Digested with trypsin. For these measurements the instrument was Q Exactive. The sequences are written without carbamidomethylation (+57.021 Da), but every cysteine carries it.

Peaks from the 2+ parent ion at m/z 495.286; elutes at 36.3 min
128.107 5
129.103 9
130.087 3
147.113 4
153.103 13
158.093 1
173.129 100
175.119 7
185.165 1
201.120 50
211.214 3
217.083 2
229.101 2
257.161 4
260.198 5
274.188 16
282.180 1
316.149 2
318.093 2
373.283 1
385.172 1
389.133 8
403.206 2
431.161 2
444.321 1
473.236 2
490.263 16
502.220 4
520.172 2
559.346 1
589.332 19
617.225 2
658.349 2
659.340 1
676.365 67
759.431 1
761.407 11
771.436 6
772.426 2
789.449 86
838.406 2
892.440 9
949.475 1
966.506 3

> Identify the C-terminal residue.
The residue is arginine (R).

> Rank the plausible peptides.
#1 TVISVSEVR, high, 99%

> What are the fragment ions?
y1-NH3 at 158.093 | a2 at 173.129 | y1 at 175.119 | internal SE at 217.083 | y2-NH3 at 257.161 | y2 at 274.188 | internal VSE at 316.149 | y4-NH3 at 473.236 | y4 at 490.263 | y5 at 589.332 | y6-H2O at 658.349 | y6-NH3 at 659.340 | y6 at 676.365 | y7-H2O at 771.436 | y7-NH3 at 772.426 | y7 at 789.449

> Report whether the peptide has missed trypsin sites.
Missed cleavages: none.

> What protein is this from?
Ribosome-binding factor A (rbfA, Q57A99), residues 45 to 53.

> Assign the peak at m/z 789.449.
At m/z 789.449 the ion is y7, which denotes the last 7 residues (ISVSEVR), charge 1+.